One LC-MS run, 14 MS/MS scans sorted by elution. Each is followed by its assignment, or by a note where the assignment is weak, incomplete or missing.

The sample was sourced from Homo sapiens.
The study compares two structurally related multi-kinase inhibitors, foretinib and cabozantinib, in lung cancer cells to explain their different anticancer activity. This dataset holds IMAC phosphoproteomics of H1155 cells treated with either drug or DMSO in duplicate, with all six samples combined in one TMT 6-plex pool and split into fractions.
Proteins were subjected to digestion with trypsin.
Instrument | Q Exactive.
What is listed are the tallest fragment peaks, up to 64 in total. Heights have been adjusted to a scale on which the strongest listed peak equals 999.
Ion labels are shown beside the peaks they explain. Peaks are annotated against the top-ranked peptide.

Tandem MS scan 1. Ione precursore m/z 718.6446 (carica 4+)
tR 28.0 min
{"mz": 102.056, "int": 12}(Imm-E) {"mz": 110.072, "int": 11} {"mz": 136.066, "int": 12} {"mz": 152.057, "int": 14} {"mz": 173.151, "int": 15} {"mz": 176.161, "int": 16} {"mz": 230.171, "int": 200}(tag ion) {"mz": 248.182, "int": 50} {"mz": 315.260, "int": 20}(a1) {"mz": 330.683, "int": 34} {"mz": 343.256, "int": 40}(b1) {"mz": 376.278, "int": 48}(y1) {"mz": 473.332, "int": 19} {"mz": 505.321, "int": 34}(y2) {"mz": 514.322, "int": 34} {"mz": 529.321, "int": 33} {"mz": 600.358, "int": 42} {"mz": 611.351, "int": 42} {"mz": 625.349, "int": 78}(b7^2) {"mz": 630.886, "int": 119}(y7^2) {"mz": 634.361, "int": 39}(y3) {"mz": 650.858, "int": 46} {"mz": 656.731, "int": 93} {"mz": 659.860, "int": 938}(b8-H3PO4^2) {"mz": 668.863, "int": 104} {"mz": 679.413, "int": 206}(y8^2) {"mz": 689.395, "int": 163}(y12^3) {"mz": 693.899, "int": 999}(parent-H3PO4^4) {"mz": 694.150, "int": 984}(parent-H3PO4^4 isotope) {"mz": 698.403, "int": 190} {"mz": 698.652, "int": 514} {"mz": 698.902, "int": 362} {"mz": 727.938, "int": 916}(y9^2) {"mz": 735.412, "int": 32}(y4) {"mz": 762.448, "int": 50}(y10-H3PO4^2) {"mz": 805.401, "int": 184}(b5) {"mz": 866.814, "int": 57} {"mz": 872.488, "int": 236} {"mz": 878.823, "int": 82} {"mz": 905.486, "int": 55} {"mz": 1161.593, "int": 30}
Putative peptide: (tmt)-LSMEDSK(tmt)S(ph)PPPK(tmt)ATEEK(tmt) selected as M+1
Confidence in the match: 98%
Elemental formula: C111[13C]16H213N24[15N]4O41PS | Explained intensity: 71% | Bond coverage: 10 of 16 | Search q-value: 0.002 | Protein match: Regulation of nuclear pre-mRNA domain-containing protein 1B (RPRD1B, Q9NQG5) | Precursor neutral mass: 2870.549 Da (M+1 peak) | Order not fixed by the main ion series: S2-D5, S6-K7, P11-A13

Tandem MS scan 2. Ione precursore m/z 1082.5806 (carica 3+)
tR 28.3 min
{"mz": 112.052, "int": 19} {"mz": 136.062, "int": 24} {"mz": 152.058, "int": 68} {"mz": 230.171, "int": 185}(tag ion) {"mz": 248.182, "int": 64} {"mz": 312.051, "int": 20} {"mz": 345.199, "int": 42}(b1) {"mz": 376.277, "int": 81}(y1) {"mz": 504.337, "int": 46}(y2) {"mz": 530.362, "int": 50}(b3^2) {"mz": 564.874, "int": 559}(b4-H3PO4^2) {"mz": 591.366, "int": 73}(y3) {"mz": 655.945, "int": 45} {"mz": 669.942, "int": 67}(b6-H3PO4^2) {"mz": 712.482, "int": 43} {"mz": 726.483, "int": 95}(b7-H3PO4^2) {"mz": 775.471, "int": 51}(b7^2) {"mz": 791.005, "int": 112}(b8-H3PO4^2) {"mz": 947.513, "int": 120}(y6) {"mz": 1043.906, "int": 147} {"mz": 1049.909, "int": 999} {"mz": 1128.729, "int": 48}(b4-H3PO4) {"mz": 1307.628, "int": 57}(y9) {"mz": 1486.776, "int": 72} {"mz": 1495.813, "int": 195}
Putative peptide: (tmt)-DK(tmt)K(tmt)S(ph)PLIESTANMDNNQSQK(tmt) selected as M+1
Confidence in the match: 95%
Elemental formula: C123[13C]16H235N32[15N]4O47PS | Explained intensity: 48% | Bond coverage: 8 of 19 | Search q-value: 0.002 | Protein match: Protein phosphatase 1 regulatory subunit 12A (PPP1R12A, O14974) | Precursor neutral mass: 3244.720 Da (M+1 peak) | Order not fixed by the main ion series: S4-I7, E8-A11, N12-D14, N15-Q17

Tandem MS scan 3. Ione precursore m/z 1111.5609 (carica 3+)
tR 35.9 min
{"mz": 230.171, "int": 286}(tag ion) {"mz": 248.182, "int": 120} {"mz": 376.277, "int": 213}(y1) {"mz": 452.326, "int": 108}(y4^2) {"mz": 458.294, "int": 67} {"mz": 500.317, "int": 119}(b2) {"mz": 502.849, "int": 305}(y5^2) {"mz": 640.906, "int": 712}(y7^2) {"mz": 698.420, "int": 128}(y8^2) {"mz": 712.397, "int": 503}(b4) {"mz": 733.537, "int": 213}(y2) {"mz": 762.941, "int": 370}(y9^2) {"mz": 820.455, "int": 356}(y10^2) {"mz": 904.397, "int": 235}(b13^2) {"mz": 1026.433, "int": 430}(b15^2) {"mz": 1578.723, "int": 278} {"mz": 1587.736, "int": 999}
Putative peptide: (tmt)-NRPDYVSEEEEDDEDFETAVK(tmt)K(tmt) selected as M+1
Confidence in the match: 90%
Elemental formula: C135[13C]12H226N31[15N]3O53 | Explained intensity: 73% | Bond coverage: 10 of 21 | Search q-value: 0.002 | Protein match: E3 SUMO-protein ligase RanBP2 (RANBP2, P49792) | Precursor neutral mass: 3331.661 Da (M+1 peak) | Order not fixed by the main ion series: N1-R2, P3-D4, Y5-D12, F16-E17, A19-V20

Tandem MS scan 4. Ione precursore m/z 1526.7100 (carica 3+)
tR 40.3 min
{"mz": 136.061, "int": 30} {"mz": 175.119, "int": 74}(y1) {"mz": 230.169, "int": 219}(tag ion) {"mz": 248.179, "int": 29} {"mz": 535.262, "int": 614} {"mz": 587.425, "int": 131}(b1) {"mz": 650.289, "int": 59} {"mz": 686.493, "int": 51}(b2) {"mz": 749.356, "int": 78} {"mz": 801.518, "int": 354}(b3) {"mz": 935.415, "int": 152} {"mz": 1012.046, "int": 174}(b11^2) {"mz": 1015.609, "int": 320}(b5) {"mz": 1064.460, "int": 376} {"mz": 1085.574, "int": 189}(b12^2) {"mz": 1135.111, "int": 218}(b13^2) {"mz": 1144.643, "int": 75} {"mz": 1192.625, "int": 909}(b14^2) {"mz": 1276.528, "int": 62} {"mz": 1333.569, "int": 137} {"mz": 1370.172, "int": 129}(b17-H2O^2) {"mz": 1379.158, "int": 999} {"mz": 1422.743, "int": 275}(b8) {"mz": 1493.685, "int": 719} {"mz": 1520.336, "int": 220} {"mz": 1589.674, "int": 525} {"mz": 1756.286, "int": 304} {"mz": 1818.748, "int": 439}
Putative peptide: [+229.1629]-K[+229.1629]VDVDEYDENK[+229.1629]FVDEEDGGDGQAGPDEGEVDSC[+58.0055]LR selected as M+2
Confidence in the match: 85%
Protein match: Actin-related protein 2/3 complex subunit 5 (ARPC5, O15511) | Precursor neutral mass: 4577.108 Da (M+2 peak)

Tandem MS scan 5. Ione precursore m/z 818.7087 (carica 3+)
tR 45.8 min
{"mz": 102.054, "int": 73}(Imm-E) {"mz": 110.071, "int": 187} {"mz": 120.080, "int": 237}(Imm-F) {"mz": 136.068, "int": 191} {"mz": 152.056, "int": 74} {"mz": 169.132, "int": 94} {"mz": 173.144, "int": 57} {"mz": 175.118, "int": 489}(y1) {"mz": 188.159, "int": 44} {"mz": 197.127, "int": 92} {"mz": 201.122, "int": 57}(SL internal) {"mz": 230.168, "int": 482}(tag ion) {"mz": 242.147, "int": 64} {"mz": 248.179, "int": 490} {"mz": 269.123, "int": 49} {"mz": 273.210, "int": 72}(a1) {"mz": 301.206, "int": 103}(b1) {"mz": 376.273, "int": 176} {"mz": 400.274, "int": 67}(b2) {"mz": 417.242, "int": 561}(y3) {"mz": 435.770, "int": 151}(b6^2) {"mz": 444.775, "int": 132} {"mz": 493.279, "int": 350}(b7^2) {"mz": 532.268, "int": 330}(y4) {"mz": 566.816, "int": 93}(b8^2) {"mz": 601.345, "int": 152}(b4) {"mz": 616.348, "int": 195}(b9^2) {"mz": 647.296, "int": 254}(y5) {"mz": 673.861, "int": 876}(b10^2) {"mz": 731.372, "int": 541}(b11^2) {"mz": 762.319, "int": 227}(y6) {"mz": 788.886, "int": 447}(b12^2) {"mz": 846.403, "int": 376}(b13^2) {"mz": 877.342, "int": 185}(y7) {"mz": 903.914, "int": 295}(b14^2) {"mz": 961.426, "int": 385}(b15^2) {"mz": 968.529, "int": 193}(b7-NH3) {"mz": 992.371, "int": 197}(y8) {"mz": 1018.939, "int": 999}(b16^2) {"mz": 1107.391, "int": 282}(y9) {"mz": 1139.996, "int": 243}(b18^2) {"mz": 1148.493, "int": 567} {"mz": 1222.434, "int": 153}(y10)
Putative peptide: (tmt)-AVNSLRDFVDDDDDDDLER selected as M+1
Confidence in the match: 99%
Elemental formula: C98[13C]4H158N27[15N]O42 | Explained intensity: 80% | Bond coverage: 15 of 18 | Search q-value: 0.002 | Protein match: Spermatogenesis-defective protein 39 homolog (VIPAS39, Q9H9C1) | Precursor neutral mass: 2453.104 Da (M+1 peak) | Order not fixed by the main ion series: N3-S4, L5-R6, L17-E18

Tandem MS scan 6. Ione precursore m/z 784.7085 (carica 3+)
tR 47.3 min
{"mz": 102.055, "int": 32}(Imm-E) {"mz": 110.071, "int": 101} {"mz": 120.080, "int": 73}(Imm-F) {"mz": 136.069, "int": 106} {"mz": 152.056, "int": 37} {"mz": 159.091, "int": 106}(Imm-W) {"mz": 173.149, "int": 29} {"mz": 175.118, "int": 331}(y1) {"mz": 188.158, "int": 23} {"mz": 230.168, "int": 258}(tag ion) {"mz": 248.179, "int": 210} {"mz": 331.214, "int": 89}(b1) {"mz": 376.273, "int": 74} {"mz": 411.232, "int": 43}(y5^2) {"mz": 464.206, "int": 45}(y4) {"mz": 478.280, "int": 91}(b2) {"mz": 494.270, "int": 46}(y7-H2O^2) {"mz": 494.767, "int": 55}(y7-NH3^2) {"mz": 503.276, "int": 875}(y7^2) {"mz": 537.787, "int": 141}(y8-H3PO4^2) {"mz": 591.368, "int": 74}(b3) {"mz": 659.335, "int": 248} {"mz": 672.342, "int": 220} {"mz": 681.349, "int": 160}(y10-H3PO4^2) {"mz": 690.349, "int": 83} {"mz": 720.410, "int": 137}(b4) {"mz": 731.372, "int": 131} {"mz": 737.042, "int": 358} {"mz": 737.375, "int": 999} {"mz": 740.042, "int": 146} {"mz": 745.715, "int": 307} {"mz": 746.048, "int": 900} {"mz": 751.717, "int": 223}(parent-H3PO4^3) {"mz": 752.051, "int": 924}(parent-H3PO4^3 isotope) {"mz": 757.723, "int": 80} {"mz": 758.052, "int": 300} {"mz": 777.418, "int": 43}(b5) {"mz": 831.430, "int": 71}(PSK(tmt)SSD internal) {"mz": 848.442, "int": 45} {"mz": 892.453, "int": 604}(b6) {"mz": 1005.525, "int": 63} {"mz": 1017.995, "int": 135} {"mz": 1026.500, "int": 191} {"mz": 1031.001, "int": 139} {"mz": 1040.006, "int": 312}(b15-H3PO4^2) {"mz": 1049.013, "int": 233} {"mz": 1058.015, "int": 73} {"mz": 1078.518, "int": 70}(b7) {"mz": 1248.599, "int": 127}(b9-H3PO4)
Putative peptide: (tmt)-TFLEGDWTS(ph)PSK(tmt)SSDR selected as M+1
Confidence in the match: 85%
Close rivals: (tmt)-TFLEGDWTSPS(ph)K(tmt)SSDR selected as M+1, probability 10%
Too few site-determining ions to place the modification firmly.
Elemental formula: C94[13C]8H158N23[15N]2O36P | Explained intensity: 49% | Bond coverage: 11 of 15 | Protein match: Putative RNA-binding protein 15B (RBM15B, Q8NDT2) | Precursor neutral mass: 2351.104 Da (M+1 peak) | Order not fixed by the main ion series: T8-S9, P10-S11, S13-D15

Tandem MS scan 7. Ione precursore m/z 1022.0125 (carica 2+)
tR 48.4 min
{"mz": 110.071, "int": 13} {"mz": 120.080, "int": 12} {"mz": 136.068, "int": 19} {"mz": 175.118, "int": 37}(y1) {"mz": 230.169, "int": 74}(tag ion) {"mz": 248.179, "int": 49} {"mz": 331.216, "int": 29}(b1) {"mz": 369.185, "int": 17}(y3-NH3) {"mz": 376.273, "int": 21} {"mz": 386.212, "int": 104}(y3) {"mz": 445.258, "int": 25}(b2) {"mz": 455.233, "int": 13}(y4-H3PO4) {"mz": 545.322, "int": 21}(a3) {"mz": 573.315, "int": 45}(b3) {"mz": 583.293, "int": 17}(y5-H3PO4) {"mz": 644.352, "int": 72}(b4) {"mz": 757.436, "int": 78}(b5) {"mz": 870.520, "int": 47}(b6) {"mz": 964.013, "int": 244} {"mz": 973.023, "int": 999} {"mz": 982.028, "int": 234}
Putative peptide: (tmt)-TNQAILSQLYQS(ph)PNR selected as M+1
Confidence in the match: 98%
Elemental formula: C82[13C]4H142N24[15N]O30P | Explained intensity: 27% | Bond coverage: 8 of 14 | Protein match: ELAV-like protein 2 (ELAVL2, Q12926) | Precursor neutral mass: 2042.010 Da (M+1 peak) | Order not fixed by the main ion series: S7-S12, P13-N14

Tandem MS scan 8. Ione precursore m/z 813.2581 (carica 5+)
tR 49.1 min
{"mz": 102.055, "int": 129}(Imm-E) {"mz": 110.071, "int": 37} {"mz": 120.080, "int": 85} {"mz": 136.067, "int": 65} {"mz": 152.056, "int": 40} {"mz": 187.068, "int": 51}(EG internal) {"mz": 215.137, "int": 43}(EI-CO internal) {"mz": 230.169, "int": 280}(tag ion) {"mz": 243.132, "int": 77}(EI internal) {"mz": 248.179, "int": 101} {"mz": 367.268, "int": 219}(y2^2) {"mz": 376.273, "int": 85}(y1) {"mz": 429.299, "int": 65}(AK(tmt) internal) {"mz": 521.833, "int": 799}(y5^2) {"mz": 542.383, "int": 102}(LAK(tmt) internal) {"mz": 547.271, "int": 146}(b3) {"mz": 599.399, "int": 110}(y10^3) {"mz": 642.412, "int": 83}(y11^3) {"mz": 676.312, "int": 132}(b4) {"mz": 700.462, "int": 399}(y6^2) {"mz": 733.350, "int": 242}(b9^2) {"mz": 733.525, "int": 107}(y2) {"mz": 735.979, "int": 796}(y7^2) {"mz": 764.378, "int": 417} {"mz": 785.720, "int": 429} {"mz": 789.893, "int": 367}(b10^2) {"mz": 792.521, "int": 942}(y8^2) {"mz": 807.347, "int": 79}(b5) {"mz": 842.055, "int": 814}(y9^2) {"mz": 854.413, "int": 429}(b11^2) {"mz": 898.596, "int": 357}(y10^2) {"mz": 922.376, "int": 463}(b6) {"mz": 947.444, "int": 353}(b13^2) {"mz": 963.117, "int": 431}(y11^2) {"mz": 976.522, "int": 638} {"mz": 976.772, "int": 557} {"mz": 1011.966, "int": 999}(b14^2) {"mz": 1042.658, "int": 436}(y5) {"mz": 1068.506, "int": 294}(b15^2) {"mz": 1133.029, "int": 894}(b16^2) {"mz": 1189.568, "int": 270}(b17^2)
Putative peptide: (tmt)-AMDEMN(deam)GK(tmt)EIEGEEIEIVLAK(tmt)PPDK(tmt)K(tmt) selected as M+2
Confidence in the match: 90%
Elemental formula: C165[13C]20H308N35[15N]5O55S2 | Explained intensity: 82% | Bond coverage: 18 of 25 | Protein match: Heterogeneous nuclear ribonucleoprotein R (HNRNPR, O43390) | Precursor neutral mass: 4061.254 Da (M+2 peak) | Order not fixed by the main ion series: A1-D3, G7-E9, G12-E13, P22-D24

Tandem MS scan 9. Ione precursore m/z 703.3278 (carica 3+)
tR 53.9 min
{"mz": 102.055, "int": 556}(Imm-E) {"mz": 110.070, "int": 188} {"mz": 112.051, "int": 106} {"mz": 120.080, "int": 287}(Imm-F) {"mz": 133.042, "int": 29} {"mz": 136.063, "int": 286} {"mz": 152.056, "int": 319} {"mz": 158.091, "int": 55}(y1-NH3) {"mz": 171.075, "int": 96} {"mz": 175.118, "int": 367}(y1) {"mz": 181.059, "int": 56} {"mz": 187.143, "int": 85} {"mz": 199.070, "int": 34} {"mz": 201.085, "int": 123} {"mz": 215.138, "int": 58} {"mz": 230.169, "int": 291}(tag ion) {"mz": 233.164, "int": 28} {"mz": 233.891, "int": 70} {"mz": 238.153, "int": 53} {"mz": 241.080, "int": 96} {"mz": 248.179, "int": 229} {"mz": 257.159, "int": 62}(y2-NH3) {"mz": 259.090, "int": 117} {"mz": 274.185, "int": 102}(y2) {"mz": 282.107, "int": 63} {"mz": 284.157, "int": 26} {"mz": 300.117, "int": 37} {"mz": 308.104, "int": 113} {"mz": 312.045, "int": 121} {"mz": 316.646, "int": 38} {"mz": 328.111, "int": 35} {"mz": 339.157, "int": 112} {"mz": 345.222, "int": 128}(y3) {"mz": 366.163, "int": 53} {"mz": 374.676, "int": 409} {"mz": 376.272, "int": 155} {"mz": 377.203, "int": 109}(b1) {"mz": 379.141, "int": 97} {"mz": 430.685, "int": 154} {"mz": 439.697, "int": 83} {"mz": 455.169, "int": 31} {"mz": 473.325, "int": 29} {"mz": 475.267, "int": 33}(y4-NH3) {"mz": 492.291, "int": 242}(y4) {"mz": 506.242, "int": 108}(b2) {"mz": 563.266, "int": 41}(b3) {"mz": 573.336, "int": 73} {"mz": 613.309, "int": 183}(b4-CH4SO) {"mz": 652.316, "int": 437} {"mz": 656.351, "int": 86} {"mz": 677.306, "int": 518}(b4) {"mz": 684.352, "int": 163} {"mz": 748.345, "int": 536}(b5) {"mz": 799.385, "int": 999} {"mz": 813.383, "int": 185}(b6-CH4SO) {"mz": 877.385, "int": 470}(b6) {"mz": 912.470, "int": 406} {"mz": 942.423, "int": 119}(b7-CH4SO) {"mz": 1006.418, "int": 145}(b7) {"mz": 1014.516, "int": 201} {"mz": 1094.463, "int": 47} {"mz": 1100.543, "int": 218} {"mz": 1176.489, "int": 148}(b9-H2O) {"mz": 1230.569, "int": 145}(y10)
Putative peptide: [+229.1629]-M[+15.9949]EGNAEESTLFC[+58.0055]FAVR selected as M+1
Confidence in the match: 90%
Protein match: Clathrin heavy chain 1 (CLTC, Q00610) | Precursor neutral mass: 2106.962 Da (M+1 peak)

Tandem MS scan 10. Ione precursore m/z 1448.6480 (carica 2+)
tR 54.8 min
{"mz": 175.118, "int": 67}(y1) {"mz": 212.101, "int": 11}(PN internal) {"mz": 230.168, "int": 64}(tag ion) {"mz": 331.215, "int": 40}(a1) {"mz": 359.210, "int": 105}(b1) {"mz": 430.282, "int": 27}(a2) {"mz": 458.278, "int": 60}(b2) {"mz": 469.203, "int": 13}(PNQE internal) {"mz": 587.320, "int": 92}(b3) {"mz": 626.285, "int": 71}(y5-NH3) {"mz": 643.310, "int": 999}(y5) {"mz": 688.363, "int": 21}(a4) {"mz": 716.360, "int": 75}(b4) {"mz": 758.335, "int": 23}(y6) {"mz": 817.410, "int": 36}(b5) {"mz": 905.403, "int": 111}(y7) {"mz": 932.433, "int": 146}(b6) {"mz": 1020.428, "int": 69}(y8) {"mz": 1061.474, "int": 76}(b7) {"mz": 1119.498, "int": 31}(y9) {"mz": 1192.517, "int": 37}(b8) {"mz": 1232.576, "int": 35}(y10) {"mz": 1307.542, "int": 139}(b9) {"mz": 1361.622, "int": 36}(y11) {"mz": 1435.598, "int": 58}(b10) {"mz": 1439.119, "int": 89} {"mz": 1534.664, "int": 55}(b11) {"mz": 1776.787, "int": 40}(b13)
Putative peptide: (tmt)-EVEETDEMDQVELVDFDPNQER selected as M+1
Confidence in the match: 99%
Elemental formula: C118[13C]4H188N29[15N]O49S | Explained intensity: 97% | Bond coverage: 18 of 21 | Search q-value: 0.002 | Protein match: DnaJ homolog subfamily A member 1 (DNAJA1, P31689) | Precursor neutral mass: 2895.281 Da (M+1 peak) | Order not fixed by the main ion series: P18-E21

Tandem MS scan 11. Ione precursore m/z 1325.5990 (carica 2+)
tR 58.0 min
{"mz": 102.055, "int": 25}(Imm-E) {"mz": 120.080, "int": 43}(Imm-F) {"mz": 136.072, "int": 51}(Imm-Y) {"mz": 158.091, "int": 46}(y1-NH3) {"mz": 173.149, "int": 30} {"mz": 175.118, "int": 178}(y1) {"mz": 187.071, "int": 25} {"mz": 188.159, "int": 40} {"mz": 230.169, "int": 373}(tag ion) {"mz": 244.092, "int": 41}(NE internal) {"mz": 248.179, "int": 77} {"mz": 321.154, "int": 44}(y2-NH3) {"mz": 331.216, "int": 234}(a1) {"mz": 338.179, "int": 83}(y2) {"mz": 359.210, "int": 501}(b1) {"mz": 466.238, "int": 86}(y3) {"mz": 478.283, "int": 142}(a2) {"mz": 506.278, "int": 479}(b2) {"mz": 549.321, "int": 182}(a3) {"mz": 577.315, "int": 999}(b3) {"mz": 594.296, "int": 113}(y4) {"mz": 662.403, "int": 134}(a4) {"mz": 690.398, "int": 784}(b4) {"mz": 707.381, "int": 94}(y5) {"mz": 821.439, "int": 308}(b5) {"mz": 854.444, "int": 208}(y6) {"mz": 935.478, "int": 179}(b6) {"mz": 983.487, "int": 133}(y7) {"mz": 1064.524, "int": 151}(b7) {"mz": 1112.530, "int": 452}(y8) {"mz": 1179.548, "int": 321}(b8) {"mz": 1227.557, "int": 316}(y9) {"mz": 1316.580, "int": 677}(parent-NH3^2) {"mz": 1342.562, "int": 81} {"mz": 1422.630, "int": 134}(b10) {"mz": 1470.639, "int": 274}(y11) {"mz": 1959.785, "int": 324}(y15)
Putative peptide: (tmt)-EFAIMNEDQDDEEFLQQYR selected as M+1
Confidence in the match: 99%
Elemental formula: C112[13C]4H170N27[15N]O41S | Explained intensity: 97% | Bond coverage: 17 of 18 | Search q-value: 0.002 | Protein match: Phosducin-like protein (PDCL, Q13371) | Precursor neutral mass: 2649.183 Da (M+1 peak) | Order not fixed by the main ion series: Q9-D10

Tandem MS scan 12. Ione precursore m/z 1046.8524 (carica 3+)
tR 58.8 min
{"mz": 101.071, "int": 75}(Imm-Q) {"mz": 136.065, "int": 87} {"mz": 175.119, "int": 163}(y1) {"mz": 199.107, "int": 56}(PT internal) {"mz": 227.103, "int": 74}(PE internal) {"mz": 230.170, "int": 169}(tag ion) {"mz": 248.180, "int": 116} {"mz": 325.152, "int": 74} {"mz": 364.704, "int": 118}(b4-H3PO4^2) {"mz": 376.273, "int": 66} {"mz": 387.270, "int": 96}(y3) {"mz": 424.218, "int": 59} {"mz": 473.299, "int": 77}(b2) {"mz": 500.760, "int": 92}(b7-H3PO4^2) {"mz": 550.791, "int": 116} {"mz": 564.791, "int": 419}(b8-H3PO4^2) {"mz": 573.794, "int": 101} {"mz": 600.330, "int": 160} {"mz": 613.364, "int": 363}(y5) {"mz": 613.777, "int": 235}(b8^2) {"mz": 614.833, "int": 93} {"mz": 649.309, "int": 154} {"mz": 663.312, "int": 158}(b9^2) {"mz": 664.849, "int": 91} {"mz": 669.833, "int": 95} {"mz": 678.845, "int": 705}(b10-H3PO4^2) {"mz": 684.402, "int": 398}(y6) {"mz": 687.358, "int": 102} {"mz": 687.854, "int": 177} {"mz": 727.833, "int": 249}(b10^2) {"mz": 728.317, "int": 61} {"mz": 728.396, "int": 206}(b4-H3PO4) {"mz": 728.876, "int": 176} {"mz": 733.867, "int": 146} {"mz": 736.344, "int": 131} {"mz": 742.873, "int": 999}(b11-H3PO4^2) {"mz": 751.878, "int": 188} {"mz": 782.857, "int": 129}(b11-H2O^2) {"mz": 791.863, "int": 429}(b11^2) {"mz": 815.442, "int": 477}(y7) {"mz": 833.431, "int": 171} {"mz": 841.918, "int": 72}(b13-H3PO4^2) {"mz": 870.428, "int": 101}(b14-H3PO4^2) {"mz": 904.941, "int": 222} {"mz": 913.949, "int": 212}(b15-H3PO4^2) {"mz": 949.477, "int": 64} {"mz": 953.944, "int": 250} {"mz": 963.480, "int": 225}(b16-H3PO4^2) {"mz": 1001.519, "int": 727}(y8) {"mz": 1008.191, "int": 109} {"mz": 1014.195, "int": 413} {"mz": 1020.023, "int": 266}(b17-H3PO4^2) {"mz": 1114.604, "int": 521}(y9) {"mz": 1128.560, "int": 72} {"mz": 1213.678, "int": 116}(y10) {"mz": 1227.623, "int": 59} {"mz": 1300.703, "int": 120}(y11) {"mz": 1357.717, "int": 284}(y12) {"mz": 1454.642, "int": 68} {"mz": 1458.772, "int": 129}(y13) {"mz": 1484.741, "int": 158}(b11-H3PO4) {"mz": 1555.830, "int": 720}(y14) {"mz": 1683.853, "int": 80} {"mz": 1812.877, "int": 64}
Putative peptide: (tmt)-SRWS(ph)GSQQVEQPTGSVLWMAPEVIR selected as M+1
Confidence in the match: 75%
Close rivals: (tmt)-S(ph)RWSGSQQVEQPTGSVLWMAPEVIR selected as M+1, probability 15%; (tmt)-SRWSGS(ph)QQVEQPTGSVLWMAPEVIR selected as M+1, probability 5%
Too few site-determining ions to place the modification firmly.
Protein match: RAF proto-oncogene serine/threonine-protein kinase (RAF1, P04049) | Precursor neutral mass: 3137.535 Da (M+1 peak)

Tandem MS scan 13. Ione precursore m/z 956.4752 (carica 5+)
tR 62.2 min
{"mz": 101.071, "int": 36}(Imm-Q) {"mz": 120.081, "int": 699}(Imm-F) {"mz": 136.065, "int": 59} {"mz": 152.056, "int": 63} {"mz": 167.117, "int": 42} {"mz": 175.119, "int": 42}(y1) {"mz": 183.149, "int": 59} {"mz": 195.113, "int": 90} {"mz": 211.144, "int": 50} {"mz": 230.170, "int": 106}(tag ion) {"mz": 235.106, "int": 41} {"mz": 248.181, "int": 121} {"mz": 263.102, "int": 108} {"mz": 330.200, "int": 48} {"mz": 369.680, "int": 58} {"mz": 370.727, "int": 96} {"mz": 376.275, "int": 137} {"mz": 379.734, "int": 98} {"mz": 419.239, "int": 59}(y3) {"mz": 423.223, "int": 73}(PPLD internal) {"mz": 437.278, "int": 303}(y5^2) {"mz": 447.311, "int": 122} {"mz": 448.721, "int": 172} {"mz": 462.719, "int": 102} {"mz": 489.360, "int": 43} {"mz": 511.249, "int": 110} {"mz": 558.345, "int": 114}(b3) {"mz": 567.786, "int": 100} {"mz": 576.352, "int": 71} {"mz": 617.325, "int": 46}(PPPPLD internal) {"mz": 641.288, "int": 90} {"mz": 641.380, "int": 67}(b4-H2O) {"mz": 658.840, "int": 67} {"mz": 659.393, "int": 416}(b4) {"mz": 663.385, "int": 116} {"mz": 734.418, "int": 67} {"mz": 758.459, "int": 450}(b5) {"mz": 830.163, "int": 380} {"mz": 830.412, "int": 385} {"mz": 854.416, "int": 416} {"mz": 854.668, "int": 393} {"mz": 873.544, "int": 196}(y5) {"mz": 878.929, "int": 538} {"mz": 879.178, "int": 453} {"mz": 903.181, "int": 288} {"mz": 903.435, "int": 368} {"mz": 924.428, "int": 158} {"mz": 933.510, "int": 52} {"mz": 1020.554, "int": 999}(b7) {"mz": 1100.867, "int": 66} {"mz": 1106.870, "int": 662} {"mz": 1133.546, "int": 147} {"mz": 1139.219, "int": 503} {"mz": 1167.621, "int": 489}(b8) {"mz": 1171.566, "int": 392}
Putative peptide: [+229.1629]-TLNTVFDFPPPPLDQVQEEEC[+58.0055]EVERVTEHGT[+79.9663]PK[+229.1629]PFR selected as M+1
Confidence in the match: 55%
Close rivals: [+229.1629]-TLNTVFDFPPPPLDQVQEEEC[+58.0055]EVERVT[+79.9663]EHGTPK[+229.1629]PFR selected as M+1, probability 5%
Too few site-determining ions to place the modification firmly.
Precursor neutral mass: 4777.340 Da (M+1 peak)

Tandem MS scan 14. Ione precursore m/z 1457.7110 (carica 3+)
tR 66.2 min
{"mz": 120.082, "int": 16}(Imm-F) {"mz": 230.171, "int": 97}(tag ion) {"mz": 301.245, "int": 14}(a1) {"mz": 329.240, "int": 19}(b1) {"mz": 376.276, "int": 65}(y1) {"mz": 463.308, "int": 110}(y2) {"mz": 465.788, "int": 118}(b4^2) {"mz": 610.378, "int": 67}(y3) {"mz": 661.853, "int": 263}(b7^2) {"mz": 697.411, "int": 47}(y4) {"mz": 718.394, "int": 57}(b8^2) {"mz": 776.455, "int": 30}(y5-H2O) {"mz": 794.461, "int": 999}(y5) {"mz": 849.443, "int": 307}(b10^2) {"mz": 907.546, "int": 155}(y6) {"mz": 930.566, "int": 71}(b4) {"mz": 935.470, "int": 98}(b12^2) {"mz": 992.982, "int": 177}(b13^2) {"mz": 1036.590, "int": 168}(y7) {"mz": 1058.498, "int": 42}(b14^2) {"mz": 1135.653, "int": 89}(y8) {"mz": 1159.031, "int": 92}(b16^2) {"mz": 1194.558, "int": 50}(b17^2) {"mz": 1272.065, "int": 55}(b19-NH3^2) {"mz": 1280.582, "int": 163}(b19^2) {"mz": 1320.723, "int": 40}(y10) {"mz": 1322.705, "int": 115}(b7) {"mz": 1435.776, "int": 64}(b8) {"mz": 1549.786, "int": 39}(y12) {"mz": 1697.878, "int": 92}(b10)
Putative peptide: (tmt)-VEK(tmt)DYNDLFDGDDMSNAGDFLNDNAVEIPSFSK(tmt) selected as M+2
Confidence in the match: 85%
Close rivals: (tmt)-VEK(tmt)DYNDLFDGDDMSNAGDFLN(deam)DNAVEIPSFSK(tmt) selected as M+1, probability 5%
A deamidated peptide is hard to tell from a heavier isotope of the unmodified one.
Elemental formula: C183[13C]12H293N42[15N]3O66S | Explained intensity: 100% | Bond coverage: 21 of 32 | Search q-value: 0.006 | Protein match: WD repeat and HMG-box DNA-binding protein 1 (WDHD1, O75717) | Precursor neutral mass: 4370.111 Da (M+2 peak) | Order not fixed by the main ion series: E2-D4, Y5-D7, F9-D10, G11-D12, S15-N16, G18-D19, F20-L21, N22-D23, N24-A25